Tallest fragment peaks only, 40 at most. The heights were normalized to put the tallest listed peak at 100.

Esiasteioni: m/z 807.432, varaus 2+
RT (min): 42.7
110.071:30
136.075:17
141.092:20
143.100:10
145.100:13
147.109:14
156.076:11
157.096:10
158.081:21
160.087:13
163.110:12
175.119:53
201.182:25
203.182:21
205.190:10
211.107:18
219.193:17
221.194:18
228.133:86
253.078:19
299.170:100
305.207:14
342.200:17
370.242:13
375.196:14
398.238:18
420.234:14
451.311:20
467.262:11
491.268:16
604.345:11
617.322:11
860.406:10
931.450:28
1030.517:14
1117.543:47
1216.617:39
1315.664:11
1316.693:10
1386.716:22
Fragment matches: 175.12 [y1+], 375.20 [y3+], 617.32 [y5+], 860.41 [y7+], 931.45 [y8+], 1030.52 [y9+], 1117.54 [y10+], 1216.62 [y11+], 1315.66 [y12+], 1386.72 [y13+], 228.13 [b2+], 299.17 [b3+], 398.24 [b4+], 211.11 [b2-NH3+], 370.24 [a4+]
Peptide call: VQAVVSVANELEAER, 0.99
Modifications: none | Formula: C68H116N20O25 | Share of listed intensity explained: 55% | Backbone bonds with an ion: 10 of 14 | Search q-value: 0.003 | Order taken from the database: V1-Q2, N9-E10, L11-E12, A13-E14

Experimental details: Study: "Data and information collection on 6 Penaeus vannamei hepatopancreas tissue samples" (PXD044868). The sample material stems from Penaeus vannamei. Conditions of this sample: material: hepatopancreas; treatment: white spot syndrome virus infection; time: 12 h post infection. For digestion, trypsin was used. The instrument in this experiment was Q Exactive HF.